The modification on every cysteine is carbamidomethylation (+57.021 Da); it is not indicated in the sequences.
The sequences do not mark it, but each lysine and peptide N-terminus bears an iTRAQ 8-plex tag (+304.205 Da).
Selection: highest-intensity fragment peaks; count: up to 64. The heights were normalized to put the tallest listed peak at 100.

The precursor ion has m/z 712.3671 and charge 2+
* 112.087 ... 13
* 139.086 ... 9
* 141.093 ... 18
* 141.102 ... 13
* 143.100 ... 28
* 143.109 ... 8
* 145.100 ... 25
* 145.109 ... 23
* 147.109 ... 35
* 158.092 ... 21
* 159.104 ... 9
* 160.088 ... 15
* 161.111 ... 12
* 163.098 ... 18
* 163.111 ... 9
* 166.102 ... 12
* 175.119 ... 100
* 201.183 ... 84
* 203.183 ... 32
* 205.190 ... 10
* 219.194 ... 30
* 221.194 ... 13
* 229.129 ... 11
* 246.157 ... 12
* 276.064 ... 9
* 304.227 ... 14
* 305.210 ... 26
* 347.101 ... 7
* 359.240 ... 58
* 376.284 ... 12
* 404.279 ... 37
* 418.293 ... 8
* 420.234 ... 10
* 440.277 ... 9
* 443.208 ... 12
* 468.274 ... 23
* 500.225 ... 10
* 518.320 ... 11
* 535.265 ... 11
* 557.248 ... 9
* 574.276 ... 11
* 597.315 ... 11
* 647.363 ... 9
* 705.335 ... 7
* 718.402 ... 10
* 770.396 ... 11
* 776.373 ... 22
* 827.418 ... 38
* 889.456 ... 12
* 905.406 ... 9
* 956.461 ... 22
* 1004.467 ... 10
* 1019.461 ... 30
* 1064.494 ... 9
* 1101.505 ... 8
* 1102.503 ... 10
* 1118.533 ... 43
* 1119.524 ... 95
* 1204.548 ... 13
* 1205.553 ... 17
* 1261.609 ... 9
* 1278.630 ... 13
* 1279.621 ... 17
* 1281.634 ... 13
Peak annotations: 175.119 -> y1 +R, 574.276 -> y6, 770.396 -> y8 +PV, 827.418 -> y9 +G, 956.461 -> y10 +E, 468.274 -> b1 +Y, 597.315 -> b2 +E, 158.092 -> y1-NH3, 443.208 -> y4-NH3, 500.225 -> y5-NH3, 557.248 -> y6-NH3, 440.277 -> a1, 112.087 -> imm R-NH3, 305.210 -> whole tag
Interpretation: YEGPVGGPGMR (confidence 99%)
Mods: only the fixed ones
Formula: C55[13C]7H98N17[15N]O18S
Calculated mass: 1422.7232 Da
Error: -2.5 ppm
Share of listed intensity explained: 25%
Cleavages seen: 5 of 10
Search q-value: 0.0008
Neutral mass: 1422.720 Da
Stretches of unproven order: P4-V5, G6-M10

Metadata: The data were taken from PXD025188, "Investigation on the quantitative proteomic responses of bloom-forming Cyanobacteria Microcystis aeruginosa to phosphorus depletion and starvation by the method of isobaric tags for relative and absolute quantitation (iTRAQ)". Material from Microcystis aeruginosa was analysed. Protease used: trypsin. Acquisition details: instrument Q Exactive HF, fragmentation HCD.